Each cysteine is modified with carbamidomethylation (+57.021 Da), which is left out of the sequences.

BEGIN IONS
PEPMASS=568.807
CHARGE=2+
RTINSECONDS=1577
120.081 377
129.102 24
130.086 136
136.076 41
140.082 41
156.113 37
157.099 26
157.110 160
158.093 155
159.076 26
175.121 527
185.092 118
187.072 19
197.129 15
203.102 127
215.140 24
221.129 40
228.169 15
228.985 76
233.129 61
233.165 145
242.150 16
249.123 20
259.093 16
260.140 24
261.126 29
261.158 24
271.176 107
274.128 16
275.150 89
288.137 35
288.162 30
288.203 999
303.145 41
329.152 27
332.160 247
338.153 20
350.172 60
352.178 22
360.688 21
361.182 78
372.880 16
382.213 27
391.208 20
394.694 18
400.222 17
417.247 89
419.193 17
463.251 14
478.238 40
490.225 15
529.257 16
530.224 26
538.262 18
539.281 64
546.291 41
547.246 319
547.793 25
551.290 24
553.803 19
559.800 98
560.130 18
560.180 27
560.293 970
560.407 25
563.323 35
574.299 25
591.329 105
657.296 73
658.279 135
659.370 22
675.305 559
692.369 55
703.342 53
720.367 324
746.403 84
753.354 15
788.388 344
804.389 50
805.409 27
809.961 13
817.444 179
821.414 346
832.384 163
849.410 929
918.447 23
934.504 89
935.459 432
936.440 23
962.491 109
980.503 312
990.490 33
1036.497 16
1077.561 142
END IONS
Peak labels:
imm(Y): 136.08
y1-H2O: 157.11
y1-NH3: 158.09
AS internal: 159.08
y1: 175.12
EE internal: 259.09
y2-NH3: 271.18
y2: 288.20
b2-NH3: 303.15
b6-NH3²⁺: 352.18
b6²⁺: 360.69
b3: 391.21
y3-NH3: 400.22
y3: 417.25
b4: 478.24
y4-NH3: 529.26
y4: 546.29
prec-H2O²⁺: 559.80
prec-NH3²⁺: 560.29
b5-NH3: 574.30
b5: 591.33
y5: 659.37
a6: 692.37
b6-NH3: 703.34
b6: 720.37
y6: 746.40
y7: 817.44
a7: 821.41
b7-NH3: 832.38
b7: 849.41
a8: 934.50
b8: 962.49
y8: 980.50
Proposed sequence: RYASIEEIR
Posterior probability: 99%
Modified residues: none
Chemical formula: C49H81N15O16
Calculated monoisotopic mass: 1135.5986 Da
Matched intensity: 57%
Bond coverage: 8 of 8
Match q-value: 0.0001
Precursor neutral mass: 1135.599 Da
Residues whose order the peaks leave open: none

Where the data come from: Peptides were produced with trypsin as the protease. The measurements used Orbitrap Exploris 480 as the mass spectrometer and HCD for fragmentation.